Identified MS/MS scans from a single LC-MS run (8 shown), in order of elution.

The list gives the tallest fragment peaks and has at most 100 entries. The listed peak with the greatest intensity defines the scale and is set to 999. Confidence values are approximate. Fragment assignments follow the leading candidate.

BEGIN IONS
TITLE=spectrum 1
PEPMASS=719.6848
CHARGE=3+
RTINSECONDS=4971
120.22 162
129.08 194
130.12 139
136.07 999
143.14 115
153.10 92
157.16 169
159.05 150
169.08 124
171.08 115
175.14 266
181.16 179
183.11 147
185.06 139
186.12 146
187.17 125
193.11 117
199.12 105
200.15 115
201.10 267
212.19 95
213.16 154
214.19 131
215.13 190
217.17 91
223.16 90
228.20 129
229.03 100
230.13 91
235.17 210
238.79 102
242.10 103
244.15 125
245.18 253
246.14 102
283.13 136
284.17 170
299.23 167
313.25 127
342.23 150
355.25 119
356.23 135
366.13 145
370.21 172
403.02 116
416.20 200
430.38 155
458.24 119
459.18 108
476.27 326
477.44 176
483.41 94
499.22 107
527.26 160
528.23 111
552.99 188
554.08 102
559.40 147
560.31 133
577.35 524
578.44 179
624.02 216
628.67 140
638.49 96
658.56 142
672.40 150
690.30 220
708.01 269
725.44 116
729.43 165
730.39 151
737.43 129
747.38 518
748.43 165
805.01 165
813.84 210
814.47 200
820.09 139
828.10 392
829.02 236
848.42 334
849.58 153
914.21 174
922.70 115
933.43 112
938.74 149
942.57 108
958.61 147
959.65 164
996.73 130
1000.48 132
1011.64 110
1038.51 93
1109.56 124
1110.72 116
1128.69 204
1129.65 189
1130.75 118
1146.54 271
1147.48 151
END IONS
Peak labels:
ion	m/z
Y immonium	136.07
y5	577.35
y7	747.38
y8 or y15++	848.42
y4	476.27
b11	1146.54
y1	175.14
b2	129.08
y2-NH3	215.13
y5 isotope	578.44
y1-H2O	157.16
y7 isotope	748.43
y7-H2O	729.43
F immonium	120.22
b11 isotope	1147.48
y6-H2O	672.40
y4-H2O	458.24
b3	200.15
y9	1011.64
Candidate sequences:
#1 AGAYVIHDDGFYTGITPFGR - 99%
Formula: C100H141N25O29; Precursor error: -0.1 ppm; Bonds covered: 7 of 19; Observed mass: 2156.033 Da; Stretches of unproven order: A1-G2, Y4-F11, Y12-T13, G14-I15, P17-G19

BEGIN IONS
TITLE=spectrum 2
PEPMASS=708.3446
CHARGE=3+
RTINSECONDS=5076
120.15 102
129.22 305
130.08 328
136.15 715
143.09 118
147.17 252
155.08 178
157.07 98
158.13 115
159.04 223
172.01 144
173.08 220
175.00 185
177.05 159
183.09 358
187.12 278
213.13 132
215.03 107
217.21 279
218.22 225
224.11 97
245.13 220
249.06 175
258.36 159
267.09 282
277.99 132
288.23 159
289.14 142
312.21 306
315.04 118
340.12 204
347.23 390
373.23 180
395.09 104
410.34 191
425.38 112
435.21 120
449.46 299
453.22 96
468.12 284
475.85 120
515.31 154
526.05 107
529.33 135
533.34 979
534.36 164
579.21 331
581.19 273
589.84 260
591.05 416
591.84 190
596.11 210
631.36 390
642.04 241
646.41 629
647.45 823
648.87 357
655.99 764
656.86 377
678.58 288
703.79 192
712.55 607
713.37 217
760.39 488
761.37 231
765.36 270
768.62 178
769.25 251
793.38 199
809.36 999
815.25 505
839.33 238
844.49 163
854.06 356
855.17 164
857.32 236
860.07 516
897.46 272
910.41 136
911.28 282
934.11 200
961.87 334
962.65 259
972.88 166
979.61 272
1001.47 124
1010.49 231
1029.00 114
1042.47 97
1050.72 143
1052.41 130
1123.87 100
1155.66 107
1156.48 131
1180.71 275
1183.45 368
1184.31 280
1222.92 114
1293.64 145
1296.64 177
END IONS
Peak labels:
ion	m/z
y6	809.36
y4	533.34
Y immonium	136.15
y5	646.41
y15++	860.07
y3	347.23
b2-H2O	183.09
b13-H2O++	648.87
y17++	961.87
y8	979.61
b8-H2O	839.33
b8	857.32
W immonium	159.04
a2	173.08
y1	175.00
y4 isotope	534.36
y4-H2O	515.31
y9	1050.72
y1-NH3	158.13
y9++	526.05
F immonium	120.15
Candidate sequences:
#1 EAGFTVDHSEAGLYLWATR - 99%
Formula: C96H139N25O30; Precursor error: +0.0 ppm; Bonds covered: 10 of 18; Protein: Aminotransferase (MSMEG_5121, A0R2I0); Observed mass: 2122.012 Da; Stretches of unproven order: E1-A2, G3-F4, T5-H8, S9-E10, G12-L13, A17-T18

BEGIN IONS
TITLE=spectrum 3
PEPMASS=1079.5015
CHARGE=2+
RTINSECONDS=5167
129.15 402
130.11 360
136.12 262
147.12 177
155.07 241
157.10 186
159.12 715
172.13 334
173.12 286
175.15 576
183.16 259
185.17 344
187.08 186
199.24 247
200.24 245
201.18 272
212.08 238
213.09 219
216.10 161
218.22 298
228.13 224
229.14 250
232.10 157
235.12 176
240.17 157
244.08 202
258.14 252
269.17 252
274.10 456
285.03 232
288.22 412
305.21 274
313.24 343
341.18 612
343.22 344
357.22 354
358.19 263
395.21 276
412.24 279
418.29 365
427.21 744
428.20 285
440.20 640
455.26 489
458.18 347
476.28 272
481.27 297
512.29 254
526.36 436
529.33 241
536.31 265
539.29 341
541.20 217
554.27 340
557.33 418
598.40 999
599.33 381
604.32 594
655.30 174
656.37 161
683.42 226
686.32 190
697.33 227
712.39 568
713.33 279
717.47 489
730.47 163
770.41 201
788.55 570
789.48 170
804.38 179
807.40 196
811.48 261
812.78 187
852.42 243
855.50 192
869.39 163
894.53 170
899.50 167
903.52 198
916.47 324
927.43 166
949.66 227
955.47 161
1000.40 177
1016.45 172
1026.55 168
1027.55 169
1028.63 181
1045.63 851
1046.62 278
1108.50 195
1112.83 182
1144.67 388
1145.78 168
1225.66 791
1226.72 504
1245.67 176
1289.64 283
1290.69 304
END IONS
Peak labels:
ion	m/z
y5	598.40
a5	427.21
W immonium	159.12
y1	175.15
y6	712.39
b5	455.26
y2	288.22
y5 isotope	599.33
b6	554.27
y12	1289.64
y6 isotope	713.33
b6-H2O	536.31
y7	811.48
b4	269.17
y15++ or b8-NH3	852.42
b3	212.08
b7	683.42
y1-H2O	157.10
a7	655.30
b8	869.39
a10	955.47
Candidate sequences:
#1 GGPGWVEWGGC[Carbamidomethyl]GM[Oxidation]VNPNVLR - 90%
Formula: C94H140N28O27S2; Precursor error: +0.0 ppm; Bonds covered: 11 of 19; Protein: Phenylalanine--tRNA ligase alpha subunit (pheS, I7FN65); Observed mass: 2156.988 Da; Stretches of unproven order: G1-P3, G9-M13, P16-V18

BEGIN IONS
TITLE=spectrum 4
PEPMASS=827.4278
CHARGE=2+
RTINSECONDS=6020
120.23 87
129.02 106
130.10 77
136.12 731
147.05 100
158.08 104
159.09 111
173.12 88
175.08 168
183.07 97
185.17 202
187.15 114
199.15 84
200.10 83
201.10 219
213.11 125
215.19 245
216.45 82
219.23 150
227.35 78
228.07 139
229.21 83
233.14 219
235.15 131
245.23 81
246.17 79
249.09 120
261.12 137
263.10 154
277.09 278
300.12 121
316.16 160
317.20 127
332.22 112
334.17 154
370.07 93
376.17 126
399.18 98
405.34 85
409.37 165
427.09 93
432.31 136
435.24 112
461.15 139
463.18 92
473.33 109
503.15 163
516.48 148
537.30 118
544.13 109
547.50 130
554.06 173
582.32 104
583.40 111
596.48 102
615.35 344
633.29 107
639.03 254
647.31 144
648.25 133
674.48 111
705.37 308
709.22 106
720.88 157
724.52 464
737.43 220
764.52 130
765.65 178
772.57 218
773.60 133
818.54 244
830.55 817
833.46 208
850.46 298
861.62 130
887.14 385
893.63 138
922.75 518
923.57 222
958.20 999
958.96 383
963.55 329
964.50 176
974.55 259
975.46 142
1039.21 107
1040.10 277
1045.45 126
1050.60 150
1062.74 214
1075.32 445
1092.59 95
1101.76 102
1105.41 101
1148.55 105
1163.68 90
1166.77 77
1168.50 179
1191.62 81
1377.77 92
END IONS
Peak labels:
ion	m/z
y8	963.55
y7	850.46
b2	277.09
p-H2O++	818.54
y6	737.43
y9	1062.74
y7-NH3	833.46
y8 isotope	964.50
y1	175.08
a2	249.09
y4	537.30
a4	435.24
y1-NH3	158.08
y10++	596.48
b4	463.18
y12	1377.77
y10	1191.62
Candidate sequences:
#1 FEADEVLLTVQFSR - 90%
Formula: C75H116N18O24; Precursor error: +0.0 ppm; Bonds covered: 8 of 13; Protein: Acyl-coenzyme A thioesterase THEM4 (MSMEG_0760, A0QQH8); Observed mass: 1652.841 Da; Stretches of unproven order: F1-E2, A3-D4, T9-V10, Q11-S13

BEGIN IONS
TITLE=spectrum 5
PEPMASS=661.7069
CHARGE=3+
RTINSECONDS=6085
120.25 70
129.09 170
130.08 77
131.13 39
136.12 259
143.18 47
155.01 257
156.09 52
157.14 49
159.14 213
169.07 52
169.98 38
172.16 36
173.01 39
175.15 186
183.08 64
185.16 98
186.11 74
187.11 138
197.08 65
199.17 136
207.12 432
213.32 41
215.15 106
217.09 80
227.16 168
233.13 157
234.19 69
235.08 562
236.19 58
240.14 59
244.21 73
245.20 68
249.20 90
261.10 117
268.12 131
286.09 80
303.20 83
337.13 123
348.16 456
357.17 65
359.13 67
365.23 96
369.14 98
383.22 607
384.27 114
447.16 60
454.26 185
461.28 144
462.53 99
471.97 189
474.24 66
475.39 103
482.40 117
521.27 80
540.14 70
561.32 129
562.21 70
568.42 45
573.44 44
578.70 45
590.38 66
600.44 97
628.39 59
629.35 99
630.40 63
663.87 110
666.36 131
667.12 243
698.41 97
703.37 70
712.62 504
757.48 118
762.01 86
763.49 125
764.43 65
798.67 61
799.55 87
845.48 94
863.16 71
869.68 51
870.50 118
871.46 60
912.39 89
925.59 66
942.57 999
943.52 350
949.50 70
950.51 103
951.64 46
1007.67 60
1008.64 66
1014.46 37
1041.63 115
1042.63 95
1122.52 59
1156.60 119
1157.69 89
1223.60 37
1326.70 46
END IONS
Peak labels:
ion	m/z
y8 or b9	942.57
b2	235.08
y13++	712.62
b3	348.16
a2	207.12
b9++ or y8++	471.97
y1	175.15
b4	461.28
y5	561.32
y10	1156.60
y9 or b10	1041.63
y12++	663.87
y13+++	475.39
y6	698.41
y7	845.48
y10 isotope	1157.69
y14++	762.01
y9++ or b10++	521.27
b2-H2O	217.09
y4	474.24
y12	1326.70
Candidate sequences:
#1 SFILVPGIDVPFHSSVLR - 99%
Formula: C94H147N23O24; Precursor error: -0.0 ppm; Bonds covered: 11 of 17; Protein: Fatty acid synthase (MSMEI_4637, I7GCU8); Observed mass: 1982.099 Da; Stretches of unproven order: S1-F2, G7-I8, D9-P11, S15-L17

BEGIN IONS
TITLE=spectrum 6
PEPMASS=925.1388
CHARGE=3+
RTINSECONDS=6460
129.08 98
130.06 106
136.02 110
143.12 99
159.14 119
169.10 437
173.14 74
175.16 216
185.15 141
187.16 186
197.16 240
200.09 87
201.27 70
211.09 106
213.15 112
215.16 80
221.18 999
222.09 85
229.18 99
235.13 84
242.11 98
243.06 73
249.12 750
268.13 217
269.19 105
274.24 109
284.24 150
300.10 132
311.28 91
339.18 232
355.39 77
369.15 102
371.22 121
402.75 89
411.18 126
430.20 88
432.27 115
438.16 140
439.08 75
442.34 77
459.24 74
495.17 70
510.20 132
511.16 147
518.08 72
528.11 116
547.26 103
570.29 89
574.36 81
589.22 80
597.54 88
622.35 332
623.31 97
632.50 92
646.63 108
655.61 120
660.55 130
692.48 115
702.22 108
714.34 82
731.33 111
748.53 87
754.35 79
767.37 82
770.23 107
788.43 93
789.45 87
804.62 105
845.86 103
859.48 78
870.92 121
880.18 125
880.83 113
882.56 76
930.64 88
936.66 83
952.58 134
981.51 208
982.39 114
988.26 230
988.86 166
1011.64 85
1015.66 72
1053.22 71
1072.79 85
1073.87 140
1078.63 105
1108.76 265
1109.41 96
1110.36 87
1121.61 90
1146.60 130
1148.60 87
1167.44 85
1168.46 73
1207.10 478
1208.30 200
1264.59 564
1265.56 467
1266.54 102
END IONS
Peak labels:
ion	m/z
a2	221.18
b2	249.12
y11	1264.59
y22++	1207.10
y11 isotope	1265.56
y5	622.35
y20++	1108.76
y17++	988.26
y1	175.16
y8	981.51
b11	1146.60
y15++	880.18
y8 isotope	982.39
Y immonium	136.02
y5 isotope	623.31
y10	1167.44
b18-H2O++	936.66
b9-H2O	882.56
y3++	173.14
y10 isotope	1168.46
b10	1015.66
Candidate sequences:
#1 TFIPVAAVTDMLLHPGEPFDYNGLR - 99%
Formula: C128H193N31O36S; Precursor error: +0.0 ppm; Bonds covered: 12 of 24; Protein: Biotin sulfoxide reductase bisC (Molybdopterin oxidoreductase) (bisC, I7G9A9); Observed mass: 2772.395 Da; Stretches of unproven order: T1-F2, P4-V5, A6-V8, T9-D10, L12-H14, G16-E17, P18-D20, Y21-N22, G23-L24

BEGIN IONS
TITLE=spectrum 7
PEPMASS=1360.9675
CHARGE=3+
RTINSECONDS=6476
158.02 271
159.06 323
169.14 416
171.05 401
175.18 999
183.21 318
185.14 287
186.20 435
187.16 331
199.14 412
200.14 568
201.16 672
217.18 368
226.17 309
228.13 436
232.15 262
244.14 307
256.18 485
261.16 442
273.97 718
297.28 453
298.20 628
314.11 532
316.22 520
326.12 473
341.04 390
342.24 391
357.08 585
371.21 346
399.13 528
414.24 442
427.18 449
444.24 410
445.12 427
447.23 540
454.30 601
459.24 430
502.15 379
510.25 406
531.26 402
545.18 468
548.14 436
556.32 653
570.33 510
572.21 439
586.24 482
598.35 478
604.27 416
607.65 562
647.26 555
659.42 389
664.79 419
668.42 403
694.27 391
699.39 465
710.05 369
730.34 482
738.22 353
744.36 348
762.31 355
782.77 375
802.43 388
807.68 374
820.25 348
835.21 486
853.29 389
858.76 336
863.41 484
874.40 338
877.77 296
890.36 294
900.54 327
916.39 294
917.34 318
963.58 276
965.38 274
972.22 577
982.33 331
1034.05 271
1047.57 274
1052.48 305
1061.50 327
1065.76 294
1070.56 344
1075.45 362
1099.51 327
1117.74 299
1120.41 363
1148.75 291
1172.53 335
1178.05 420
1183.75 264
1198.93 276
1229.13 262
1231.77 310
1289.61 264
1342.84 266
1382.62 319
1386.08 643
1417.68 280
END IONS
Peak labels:
ion	m/z
y1	175.18
y20++	972.22
y6	647.26
y4	447.23
b3	316.22
y8	863.41
y5	548.14
b4	445.12
y23++	1178.05
a2	217.18
y7	762.31
y10	1099.51
W immonium	159.06
y1-NH3	158.02
b21++	1183.75
Candidate sequences:
#1 EDAEMGDALFGTTDSWLLWNLTGGTSGGVHVTDVTNASR - 90%
Formula: C175H266N48O63S; Precursor error: -0.0 ppm; Bonds covered: 12 of 38; Protein: Glycerol kinase (glpK, I7FVN6); Observed mass: 4079.881 Da; Stretches of unproven order: E1-A3, M5-W16, L17-W19, N20-L21, T22-V29, H30-V31, N36-S38

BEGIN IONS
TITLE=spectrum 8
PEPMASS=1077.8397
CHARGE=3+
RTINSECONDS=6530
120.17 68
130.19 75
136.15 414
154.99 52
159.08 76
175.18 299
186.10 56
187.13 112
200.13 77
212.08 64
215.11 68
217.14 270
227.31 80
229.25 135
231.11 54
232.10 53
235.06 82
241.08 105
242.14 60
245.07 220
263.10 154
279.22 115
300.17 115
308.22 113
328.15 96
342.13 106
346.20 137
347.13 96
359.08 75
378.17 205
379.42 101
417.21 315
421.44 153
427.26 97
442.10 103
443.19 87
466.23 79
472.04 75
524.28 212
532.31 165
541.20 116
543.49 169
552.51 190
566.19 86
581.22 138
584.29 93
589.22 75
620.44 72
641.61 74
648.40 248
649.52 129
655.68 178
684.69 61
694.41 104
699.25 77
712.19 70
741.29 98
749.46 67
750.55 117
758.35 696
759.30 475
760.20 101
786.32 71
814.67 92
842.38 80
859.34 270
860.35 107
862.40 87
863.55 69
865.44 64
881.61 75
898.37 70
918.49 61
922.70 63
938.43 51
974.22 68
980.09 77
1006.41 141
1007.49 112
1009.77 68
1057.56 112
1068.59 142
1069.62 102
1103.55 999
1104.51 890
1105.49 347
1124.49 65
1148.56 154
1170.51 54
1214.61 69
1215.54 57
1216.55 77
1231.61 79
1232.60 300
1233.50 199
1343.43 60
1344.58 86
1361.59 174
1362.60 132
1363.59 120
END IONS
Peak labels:
ion	m/z
y9	1103.55
y6	758.35
Y immonium	136.15
y3	417.21
y10	1232.60
y1	175.18
y7	859.34
b7	648.40
y10 isotope	1233.50
y9++	552.51
y11	1361.59
y4	532.31
b11	1068.59
y8	1006.41
y11 isotope	1362.60
b7 isotope	649.52
y8 isotope	1007.49
y7 isotope	860.35
b11 isotope	1069.62
y6-NH3	741.29
y11-NH3	1344.58
y7-NH3	842.38
b12	1231.61
a7	620.44
F immonium	120.17
b8	749.46
Candidate sequences:
#1 LGIGPPITDGFYYDFDVEEPFTPEDLER - 90%
Formula: C150H211N31O49; Precursor error: +0.0 ppm; Bonds covered: 13 of 27; Protein: Threonine--tRNA ligase (thrS, A0QWG2); Observed mass: 3230.497 Da; Stretches of unproven order: L1-I7, D9-F11, Y13-V17, P23-E24, L26-E27

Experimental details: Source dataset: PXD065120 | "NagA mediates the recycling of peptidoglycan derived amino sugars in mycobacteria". This one is from Mycolicibacterium smegmatis. Recorded for this sample: material: whole cells; medium: Middlebrook 7H9; time: mid-exponential phase (OD600 0.8); genotype: nagA deletion mutant. Protease used: trypsin. Instrument | Orbitrap Fusion. Expect fragment mass errors of up to 0.5 m/z.